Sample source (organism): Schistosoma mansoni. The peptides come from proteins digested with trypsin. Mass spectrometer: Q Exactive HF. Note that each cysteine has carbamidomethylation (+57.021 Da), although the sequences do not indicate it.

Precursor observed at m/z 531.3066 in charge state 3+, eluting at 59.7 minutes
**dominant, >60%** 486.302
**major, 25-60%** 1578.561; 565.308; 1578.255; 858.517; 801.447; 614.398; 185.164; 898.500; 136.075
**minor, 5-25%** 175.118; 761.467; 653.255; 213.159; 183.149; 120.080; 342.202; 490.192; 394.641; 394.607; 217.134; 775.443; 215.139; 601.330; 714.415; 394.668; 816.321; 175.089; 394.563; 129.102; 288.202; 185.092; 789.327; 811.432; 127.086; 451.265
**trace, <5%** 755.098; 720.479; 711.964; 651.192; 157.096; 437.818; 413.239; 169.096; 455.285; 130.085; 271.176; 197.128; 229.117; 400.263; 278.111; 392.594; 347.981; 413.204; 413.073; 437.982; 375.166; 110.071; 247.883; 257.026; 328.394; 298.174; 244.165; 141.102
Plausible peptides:
#1 LVEIAPAPSLDPTIR (very high)
Modifications: none | Precursor mass error: -0.1 ppm | Matched intensity: 35% | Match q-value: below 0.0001
What each peak is: 486.302: y4 | 801.447: y7 | 185.164: a2 | 898.500: y8 | 175.118: y1 | 213.159: b2 | 342.202: b3 | 601.330: y5 | 714.415: y6 | 288.202: y2 | 413.239: int(VEIA) | 455.285: b4 | 271.176: y2-NH3 | 413.204: int(PSLD) | 298.174: int(PSL)
Looks chimeric with: YPNYDYPINYIR, 3+, precursor 530.92. Ions: 375.166: b3 | 451.265: y3 | 565.308: y4 | 653.255: b5 | 775.443: y6 | 816.321: b6